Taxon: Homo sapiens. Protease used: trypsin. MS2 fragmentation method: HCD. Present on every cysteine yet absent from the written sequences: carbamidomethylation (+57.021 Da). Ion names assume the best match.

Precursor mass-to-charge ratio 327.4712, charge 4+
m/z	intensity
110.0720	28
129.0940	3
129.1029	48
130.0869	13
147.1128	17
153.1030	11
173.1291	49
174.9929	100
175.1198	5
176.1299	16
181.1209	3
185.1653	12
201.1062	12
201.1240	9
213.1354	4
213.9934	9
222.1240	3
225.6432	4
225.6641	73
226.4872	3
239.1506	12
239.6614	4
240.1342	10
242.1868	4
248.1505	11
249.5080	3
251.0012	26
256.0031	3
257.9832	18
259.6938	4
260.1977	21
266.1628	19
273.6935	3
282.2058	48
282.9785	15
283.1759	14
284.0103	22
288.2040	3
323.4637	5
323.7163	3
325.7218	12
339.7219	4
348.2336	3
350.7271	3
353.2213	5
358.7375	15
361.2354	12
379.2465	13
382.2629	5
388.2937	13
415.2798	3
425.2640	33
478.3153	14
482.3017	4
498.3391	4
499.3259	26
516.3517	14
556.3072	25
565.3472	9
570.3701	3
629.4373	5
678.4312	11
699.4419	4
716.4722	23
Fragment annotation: {"y1": 147.1128, "y2": 260.1977, "y3": 388.2937, "y4": 516.3517, "y5": 629.4373, "y6": 716.4722, "y6++": 358.7375, "y7++": 415.2798, "b2": 266.1628, "b3": 379.2465, "b4": 478.3153, "b4++": 239.6614, "b6": 678.4312, "b6++": 339.7219, "y1-H2O": 129.1029, "y1-NH3": 130.0869, "y2-H2O": 242.1868, "y4-H2O": 498.3391, "y4-NH3": 499.3259, "y6-NH3": 699.4419, "b2-H2O": 248.1505, "b3-H2O": 361.2354, "b3-H2O++": 181.1209, "imm H": 110.0720}
Best candidate: HKIVISIQKLK
Estimated probability: 99%
Modifications: none
Formula: C61H111N17O14
Monoisotopic mass: 1305.8496 Da
Precursor error: +4.6 ppm
Explained intensity: 35%
Backbone bonds with an ion: 9 of 10